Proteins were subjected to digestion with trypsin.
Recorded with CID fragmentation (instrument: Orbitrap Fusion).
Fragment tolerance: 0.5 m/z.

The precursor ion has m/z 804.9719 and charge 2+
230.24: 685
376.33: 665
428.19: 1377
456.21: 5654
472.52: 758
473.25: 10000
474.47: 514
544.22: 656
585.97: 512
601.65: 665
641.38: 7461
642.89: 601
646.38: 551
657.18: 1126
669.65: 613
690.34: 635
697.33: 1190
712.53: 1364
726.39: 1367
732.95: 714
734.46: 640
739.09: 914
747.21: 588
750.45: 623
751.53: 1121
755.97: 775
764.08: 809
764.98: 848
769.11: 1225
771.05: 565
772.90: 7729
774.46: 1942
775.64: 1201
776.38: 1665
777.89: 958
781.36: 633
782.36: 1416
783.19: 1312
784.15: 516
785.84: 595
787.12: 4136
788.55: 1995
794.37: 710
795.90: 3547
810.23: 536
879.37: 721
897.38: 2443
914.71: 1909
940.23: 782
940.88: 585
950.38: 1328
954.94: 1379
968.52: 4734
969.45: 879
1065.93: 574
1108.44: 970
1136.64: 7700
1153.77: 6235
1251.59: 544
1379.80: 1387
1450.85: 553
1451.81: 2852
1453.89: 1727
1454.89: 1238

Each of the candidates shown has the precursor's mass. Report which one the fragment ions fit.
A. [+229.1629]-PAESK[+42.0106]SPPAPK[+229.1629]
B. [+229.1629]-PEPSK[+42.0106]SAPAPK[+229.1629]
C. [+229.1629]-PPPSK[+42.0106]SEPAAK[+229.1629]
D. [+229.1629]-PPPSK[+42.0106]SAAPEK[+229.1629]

The answer is B. Ion types: b and y; matched: 8 for A, 12 for B, 2 for C and 2 for D.

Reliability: almost certain
Labelled peaks:
376.33  y_1
428.19  a_2
456.21  b_2
473.25  y_2
544.22  y_3
641.38  y_4
712.53  y_5
781.36  y_6-H2O
782.36  y_6-NH3 or a_5
795.90  parent-H2O(2+)
879.37  b_6-H2O
897.38  b_6
950.38  b_7-H2O
968.52  b_7
1136.64  b_9
1153.77  y_9